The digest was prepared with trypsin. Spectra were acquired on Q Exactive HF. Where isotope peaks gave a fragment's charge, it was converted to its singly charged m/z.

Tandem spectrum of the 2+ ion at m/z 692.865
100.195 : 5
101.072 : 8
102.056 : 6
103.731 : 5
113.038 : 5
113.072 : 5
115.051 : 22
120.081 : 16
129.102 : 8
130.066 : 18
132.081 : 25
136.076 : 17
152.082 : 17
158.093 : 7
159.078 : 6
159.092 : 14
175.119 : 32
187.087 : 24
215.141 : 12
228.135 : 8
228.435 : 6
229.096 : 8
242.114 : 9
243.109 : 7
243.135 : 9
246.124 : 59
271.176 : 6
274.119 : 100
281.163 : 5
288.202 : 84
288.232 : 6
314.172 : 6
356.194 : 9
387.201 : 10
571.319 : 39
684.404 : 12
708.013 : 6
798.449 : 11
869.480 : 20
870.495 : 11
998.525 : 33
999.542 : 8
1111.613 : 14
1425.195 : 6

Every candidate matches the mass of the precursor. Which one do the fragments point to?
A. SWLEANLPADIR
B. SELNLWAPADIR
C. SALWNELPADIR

Answer: A (SWLEANLPADIR).

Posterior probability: 0.99
Fragment annotation: immonium E 102.056, y1-NH3 158.093, immonium W 159.092, y1 175.119, int. LE-CO 215.141, int. NL 228.135, int. LE 243.135, a2 246.124, y2-NH3 271.176, b2 274.119, y2 288.202, int. LEA 314.172, b3 387.201, y5 571.319, y6 684.404, y7 798.449, y8 869.480, y9 998.525, y10 1111.613